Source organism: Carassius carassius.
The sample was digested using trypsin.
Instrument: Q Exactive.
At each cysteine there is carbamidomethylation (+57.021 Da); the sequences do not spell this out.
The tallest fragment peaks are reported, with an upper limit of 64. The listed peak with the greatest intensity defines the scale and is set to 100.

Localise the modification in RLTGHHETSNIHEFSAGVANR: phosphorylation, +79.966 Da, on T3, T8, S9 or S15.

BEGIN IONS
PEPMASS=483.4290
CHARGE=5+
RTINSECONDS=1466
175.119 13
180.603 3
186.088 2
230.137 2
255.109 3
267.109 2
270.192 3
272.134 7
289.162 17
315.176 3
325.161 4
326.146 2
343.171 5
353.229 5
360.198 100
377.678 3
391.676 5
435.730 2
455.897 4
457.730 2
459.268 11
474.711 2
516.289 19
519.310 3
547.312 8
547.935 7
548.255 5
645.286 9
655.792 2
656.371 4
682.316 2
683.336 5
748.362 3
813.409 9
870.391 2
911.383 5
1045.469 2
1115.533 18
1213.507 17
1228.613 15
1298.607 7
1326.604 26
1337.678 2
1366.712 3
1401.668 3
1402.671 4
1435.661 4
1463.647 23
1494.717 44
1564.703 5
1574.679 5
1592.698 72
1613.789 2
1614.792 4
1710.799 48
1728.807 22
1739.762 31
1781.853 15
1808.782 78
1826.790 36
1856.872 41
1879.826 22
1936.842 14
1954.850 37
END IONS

The peptide is RLT(+79.97)GHHETSNIHEFSAGVANR, with the modification on T3. Fits T3, not T8: b6^2 at 391.676, b5 at 645.286 and b7 at 911.383. Evidence: b6^2 at 391.676, b5 at 645.286 and b7 at 911.383. Fits T3. Does not fit S9. When tested against b11 at 1326.604, b13 at 1592.698 and b14 at 1739.762, the placement at T3 holds and the placement at S15 does not.

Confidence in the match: confident, 99%
Matched peaks: 360.198 (y3), 1808.782 (b15-H2O), 1592.698 (b13), 1494.717 (b13-H3PO4), 1856.872 (b17-H3PO4), 1954.850 (b17), 1826.790 (b15), 1739.762 (b14), 1326.604 (b11), 1463.647 (b12), 1728.807 (b15-H3PO4), 1879.826 (b16-H2O), 516.289 (y5), 1115.533 (b10-H3PO4), 1213.507 (b10), 289.162 (y2), 1228.613 (b11-H3PO4), 1936.842 (b17-H2O), 175.119 (y1), 459.268 (y4), 645.286 (b5), 813.409 (b7-H3PO4), 547.312 (b5-H3PO4), 272.134 (y2-NH3), 1298.607 (a11), 353.229 (b3-H3PO4), 1574.679 (b13-H2O), 343.171 (y3-NH3), 911.383 (b7), 683.336 (b12-H3PO4^2), 1564.703 (a13), 391.676 (b6^2), 1435.661 (a12), 180.603 (y3^2), 270.192 (b2), 230.137 (y4^2), 870.391 (b14^2), 267.109 (int HE), 186.088 (int AN), 457.730 (b8-H3PO4^2)